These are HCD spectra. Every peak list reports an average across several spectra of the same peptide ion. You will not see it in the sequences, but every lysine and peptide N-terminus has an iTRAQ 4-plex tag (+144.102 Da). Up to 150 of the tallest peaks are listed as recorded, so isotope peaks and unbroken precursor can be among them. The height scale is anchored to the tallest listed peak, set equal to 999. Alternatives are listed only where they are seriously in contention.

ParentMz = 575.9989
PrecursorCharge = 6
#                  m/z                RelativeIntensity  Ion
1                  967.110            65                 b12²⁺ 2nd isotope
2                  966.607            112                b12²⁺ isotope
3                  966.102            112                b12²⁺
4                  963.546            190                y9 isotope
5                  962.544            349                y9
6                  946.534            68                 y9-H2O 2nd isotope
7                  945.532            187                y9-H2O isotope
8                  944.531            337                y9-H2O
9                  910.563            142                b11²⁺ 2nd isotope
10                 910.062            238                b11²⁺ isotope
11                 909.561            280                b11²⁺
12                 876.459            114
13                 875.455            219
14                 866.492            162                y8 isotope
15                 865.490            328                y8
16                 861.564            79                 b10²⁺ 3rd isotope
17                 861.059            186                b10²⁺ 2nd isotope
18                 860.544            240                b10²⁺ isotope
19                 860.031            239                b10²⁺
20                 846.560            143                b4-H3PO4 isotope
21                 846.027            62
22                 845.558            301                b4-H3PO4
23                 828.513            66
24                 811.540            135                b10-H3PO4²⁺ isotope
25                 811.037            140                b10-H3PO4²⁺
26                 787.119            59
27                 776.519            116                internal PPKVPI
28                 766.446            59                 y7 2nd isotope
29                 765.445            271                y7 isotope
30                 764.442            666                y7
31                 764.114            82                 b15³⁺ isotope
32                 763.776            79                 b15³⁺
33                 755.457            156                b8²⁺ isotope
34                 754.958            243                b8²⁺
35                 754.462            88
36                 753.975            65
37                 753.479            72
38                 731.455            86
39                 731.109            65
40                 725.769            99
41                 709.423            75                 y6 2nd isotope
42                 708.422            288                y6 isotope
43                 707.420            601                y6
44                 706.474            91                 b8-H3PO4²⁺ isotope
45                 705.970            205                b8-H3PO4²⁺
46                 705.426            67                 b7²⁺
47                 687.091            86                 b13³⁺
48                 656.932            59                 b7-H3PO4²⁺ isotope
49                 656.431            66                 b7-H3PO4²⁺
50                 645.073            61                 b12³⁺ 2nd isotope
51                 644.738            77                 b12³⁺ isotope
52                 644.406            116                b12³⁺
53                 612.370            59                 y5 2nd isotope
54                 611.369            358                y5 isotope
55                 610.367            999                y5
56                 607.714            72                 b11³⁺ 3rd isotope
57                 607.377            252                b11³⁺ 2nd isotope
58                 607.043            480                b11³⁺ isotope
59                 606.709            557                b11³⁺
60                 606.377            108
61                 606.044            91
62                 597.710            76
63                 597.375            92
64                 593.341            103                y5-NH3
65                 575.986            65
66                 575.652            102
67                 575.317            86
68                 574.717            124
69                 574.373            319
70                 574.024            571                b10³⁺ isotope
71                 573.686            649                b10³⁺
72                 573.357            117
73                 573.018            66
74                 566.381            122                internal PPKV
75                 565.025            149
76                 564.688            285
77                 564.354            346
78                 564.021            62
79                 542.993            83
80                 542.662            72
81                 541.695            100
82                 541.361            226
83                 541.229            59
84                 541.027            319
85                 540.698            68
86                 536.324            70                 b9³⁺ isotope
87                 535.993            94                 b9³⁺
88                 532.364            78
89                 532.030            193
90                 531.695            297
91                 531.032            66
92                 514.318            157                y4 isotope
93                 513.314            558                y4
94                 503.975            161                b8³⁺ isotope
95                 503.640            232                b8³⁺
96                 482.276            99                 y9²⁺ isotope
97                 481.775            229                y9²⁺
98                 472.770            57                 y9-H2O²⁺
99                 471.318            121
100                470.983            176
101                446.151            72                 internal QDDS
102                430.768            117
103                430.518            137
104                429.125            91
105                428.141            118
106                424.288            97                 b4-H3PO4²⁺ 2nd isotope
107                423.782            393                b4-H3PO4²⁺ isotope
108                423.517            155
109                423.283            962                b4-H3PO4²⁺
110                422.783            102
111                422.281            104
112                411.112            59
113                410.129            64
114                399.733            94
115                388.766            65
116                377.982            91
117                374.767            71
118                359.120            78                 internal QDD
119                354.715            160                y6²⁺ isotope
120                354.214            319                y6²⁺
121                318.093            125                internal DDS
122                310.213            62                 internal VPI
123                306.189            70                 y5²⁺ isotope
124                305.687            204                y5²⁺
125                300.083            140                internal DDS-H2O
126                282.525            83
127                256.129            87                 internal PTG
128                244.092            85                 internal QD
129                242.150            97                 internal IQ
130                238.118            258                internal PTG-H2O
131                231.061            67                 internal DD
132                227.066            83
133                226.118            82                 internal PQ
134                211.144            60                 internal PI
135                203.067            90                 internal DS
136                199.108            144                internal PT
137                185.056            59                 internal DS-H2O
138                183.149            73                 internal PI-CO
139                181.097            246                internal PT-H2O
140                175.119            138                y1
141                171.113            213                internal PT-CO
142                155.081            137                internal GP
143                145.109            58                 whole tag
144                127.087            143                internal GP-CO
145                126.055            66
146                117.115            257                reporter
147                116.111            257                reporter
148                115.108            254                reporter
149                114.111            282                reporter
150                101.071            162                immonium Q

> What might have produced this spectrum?
KSKS[Phospho]PPKVPIVIQDDSLPTGPPPQIR
Posterior probability: 0.95
Competing matches: -

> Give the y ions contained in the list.
y1, y4, y5, y6, y7, y8 and y9.